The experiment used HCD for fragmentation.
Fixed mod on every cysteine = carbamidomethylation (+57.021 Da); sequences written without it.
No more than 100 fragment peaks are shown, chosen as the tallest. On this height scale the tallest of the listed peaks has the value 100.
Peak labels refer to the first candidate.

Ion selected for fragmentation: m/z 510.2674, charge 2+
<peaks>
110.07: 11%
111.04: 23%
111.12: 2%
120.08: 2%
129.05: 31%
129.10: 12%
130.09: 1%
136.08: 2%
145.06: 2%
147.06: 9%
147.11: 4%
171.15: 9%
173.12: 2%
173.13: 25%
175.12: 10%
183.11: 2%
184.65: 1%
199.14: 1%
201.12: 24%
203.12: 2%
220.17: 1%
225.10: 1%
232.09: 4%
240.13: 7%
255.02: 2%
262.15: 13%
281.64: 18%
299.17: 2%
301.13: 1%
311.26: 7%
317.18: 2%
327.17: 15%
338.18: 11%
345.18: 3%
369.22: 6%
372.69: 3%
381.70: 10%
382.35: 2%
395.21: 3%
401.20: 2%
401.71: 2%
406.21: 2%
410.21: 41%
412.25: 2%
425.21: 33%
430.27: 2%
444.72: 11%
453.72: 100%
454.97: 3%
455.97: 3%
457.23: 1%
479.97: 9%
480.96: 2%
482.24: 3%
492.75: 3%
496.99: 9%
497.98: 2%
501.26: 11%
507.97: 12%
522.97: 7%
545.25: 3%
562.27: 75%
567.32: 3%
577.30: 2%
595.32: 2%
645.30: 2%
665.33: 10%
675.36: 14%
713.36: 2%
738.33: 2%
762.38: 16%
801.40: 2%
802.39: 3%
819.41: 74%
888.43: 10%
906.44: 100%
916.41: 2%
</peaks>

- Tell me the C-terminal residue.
  Arginine, written R.

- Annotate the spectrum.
  110.07 = Imm-H, 136.08 = Imm-Y, 145.06 = int SG, 173.13 = a2, 175.12 = y1, 183.11 = b2-18, 201.12 = b2, 232.09 = int SGS, 240.13 = b3-18, 262.15 = y2, 281.64 = y4^2+, 301.13 = int HY, 317.18 = a4, 327.17 = b4-18, 338.18 = y5^2+, 345.18 = b4, 372.69 = y6-18^2+, 381.70 = y6^2+, 395.21 = int GSIH, 401.20 = y7-18^2+, 410.21 = y7^2+, 425.21 = y3, 444.72 = y8-18^2+, 453.72 = y8^2+, 501.26 = precursor-18^2+, 545.25 = y4-17, 562.27 = y4, 567.32 = a6, 577.30 = b6-18, 595.32 = b6, 675.36 = y5, 762.38 = y6, 801.40 = y7-18, 802.39 = y7-17, 819.41 = y7, 888.43 = y8-18, 906.44 = y8

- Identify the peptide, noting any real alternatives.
  ISGSIHYSR
How sure: 0.99
Runners-up: none close

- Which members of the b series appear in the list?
  b2, b4 and b6.